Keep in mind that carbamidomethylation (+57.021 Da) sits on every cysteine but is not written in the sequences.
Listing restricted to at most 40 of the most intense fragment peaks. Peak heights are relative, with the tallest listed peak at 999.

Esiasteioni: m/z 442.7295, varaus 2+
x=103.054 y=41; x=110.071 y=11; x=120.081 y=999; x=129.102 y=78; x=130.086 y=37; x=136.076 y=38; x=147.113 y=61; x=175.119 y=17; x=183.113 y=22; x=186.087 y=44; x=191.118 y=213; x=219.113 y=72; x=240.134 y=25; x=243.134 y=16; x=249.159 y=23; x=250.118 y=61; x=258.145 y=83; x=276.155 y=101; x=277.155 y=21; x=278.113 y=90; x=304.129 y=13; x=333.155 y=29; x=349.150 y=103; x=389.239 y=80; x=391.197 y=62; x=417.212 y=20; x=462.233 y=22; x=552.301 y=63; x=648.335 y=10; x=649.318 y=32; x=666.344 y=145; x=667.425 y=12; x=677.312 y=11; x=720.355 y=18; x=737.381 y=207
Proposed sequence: FANYIEK
Conf.: almost certain
Also possible: none
Intensity explained: 94%
Cleavages seen: 6 of 6
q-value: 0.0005
Protein match: Desmin (DES, P17661)
Order taken from the database: none
Labelled peaks:
m/z 120.08: F immonium
m/z 129.10: y1-H2O
m/z 130.09: y1-NH3
m/z 136.08: Y immonium
m/z 147.11: y1
m/z 186.09: internal AN
m/z 191.12: a2
m/z 219.11: b2
m/z 243.13: internal IE
m/z 249.16: internal YI-CO
m/z 250.12: internal NY-CO
m/z 258.15: y2-H2O
m/z 276.16: y2
m/z 277.16: internal YI
m/z 278.11: internal NY
m/z 333.16: b3
m/z 349.15: internal ANY
m/z 389.24: y3
m/z 391.20: internal NYI
m/z 462.23: internal ANYI
m/z 552.30: y4
m/z 648.34: y5-H2O
m/z 649.32: y5-NH3
m/z 666.34: y5
m/z 720.36: y6-NH3
m/z 737.38: y6

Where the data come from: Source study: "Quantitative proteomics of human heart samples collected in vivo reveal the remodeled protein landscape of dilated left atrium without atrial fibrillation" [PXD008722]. Derived from Homo sapiens. Sample details: material: right atrium biopsy; clinical group: mitral valve regurgitation; fraction: 2. Proteins were digested with trypsin. The peptide ions were fragmented by HCD; the mass spectrometer was Q Exactive.